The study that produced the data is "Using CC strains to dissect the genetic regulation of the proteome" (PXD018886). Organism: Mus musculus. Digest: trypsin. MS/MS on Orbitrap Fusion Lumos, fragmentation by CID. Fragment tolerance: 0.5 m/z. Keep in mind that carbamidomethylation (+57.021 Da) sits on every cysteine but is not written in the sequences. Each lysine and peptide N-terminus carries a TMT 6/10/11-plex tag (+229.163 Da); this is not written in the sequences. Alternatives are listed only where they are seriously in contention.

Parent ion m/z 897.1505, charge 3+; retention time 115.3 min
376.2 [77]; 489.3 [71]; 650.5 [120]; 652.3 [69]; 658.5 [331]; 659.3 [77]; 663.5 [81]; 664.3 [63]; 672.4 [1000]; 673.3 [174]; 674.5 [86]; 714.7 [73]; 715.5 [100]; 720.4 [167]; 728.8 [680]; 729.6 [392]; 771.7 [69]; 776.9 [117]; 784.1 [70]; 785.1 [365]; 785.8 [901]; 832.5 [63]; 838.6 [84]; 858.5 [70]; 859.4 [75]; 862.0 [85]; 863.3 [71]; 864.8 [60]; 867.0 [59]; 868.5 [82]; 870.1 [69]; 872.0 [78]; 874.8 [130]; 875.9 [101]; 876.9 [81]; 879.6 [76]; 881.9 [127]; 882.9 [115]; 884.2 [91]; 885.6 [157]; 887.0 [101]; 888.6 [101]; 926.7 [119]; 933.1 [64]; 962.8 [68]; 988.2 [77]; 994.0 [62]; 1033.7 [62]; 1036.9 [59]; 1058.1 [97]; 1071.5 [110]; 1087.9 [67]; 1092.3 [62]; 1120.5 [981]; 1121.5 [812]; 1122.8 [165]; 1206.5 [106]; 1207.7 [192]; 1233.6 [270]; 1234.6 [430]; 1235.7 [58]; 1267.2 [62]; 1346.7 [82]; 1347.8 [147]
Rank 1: LGQGLCSFNHLLPTEYIQTLR (prob. 90%)
Modifications: only the fixed ones
Chemical formula: C118[13C]4H194N31[15N]O34S
Intensity explained: 46%
Bonds covered: 7 of 20
Species: Mus musculus
Measured neutral mass: 2688.430 Da
Order taken from the database: L1-C6, S7-F8, P13-T14, E15-R21
Fragment matches: b10-H2O^2 663.5 | b10^2 672.4 | b11^2 728.8 | b12^2 785.8 | b6 858.5 | b14^2 884.2 | b8 1092.3 | y9 1120.5 | y9 iso1 1121.5 | b9 1206.5 | y10 1233.6 | y11 1346.7